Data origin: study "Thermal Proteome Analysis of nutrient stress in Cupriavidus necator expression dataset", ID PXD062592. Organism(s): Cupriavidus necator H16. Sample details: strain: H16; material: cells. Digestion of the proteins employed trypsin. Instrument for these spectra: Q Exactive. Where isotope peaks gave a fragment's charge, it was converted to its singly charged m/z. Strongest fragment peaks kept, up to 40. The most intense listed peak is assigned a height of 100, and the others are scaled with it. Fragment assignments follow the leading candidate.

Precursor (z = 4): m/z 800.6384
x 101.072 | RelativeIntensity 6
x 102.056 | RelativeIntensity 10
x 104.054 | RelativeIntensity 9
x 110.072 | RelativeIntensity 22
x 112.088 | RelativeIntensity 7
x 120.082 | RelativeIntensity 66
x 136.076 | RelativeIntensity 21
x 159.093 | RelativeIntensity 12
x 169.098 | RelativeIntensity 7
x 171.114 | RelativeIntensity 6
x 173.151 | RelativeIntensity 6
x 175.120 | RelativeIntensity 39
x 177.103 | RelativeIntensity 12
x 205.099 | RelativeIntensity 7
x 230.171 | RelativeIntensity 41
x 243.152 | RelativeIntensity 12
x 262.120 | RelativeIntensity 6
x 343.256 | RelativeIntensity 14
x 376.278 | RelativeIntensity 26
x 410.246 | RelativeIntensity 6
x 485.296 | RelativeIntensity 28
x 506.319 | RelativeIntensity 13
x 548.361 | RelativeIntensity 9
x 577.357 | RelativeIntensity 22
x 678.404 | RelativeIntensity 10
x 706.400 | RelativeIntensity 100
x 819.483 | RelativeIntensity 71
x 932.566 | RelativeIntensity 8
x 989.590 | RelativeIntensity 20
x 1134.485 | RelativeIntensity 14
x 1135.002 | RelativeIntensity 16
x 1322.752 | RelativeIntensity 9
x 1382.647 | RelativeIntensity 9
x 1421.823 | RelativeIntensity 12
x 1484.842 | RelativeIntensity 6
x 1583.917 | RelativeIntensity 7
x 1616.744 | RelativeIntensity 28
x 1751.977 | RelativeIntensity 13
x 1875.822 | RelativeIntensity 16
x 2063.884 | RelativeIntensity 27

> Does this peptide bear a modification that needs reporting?
Reportable modification: yes; a TMT 6/10/11-plex tag on the N-terminus.

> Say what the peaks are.
175.120: y1+ +R, 485.296: y4+ +GPR, 243.152: y4++, 1382.647: y12+, 1616.744: y14+ +AY, 1875.822: y17+ +SGD, 2063.884: y19+ +GM, 1134.485: y21++ +GF, 343.256: b1+ +(tmt)-I, 506.319: b2+ +Y, 577.357: b3+ +A, 706.400: b4+ +E, 819.483: b5+ +L, 932.566: b6+ +I, 989.590: b7+ +G, 678.404: a4+, 169.098: internal-AP, 171.114: internal-IG, 177.103: internal-GF-CO, 205.099: internal-GF, 262.120: internal-GFG, 102.056: immonium E, 104.054: immonium M, 110.072: immonium H, 112.088: immonium R-NH3, 120.082: immonium F, 136.076: immonium Y, 230.171: whole tag

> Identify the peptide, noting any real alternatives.
(tmt)-IYAELIGFGMSGDAYHMTAPNMDGPRR
Est. probability: 99%
Close rivals: none in contention

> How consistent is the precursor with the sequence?
The calculated m/z comes out at 800.6386, for an error of -0.2 ppm.

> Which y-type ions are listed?
y1, y4, y12, y14, y17, y19 and y21.